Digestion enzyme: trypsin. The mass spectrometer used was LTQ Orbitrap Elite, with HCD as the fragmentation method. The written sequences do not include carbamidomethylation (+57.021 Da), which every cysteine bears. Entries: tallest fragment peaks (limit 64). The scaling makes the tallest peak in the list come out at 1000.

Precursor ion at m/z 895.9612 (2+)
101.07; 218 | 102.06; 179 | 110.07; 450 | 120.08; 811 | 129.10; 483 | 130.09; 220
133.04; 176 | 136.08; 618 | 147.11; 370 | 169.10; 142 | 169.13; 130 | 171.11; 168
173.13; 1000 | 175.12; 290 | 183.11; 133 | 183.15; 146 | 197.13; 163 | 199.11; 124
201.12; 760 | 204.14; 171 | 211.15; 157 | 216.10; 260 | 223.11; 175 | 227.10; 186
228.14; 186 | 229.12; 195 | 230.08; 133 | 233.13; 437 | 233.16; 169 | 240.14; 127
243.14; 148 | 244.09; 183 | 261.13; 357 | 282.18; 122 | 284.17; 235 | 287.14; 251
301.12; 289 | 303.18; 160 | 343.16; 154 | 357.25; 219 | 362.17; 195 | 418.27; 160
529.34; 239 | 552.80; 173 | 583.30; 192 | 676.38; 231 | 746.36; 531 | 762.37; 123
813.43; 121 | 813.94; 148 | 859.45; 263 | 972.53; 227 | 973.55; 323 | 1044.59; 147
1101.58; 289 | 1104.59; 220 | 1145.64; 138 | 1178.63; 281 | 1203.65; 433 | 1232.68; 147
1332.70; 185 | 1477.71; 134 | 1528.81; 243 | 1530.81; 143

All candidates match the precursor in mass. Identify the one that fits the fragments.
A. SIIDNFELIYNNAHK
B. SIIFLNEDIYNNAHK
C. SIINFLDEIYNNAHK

Option A.

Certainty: almost certain
What each peak is: 173.13 (a2); 120.08 (imm F); 201.12 (b2); 136.08 (imm Y); 746.36 (y6); 129.10 (y1-H2O); 110.07 (imm H); 147.11 (y1); 1101.58 (y9); 859.45 (y7); 284.17 (y2); 972.53 (y8); 130.09 (y1-NH3); 583.30 (y5); 102.06 (imm E); 343.16 (internal IDN); 1477.71 (y12); 183.11 (b2-H2O)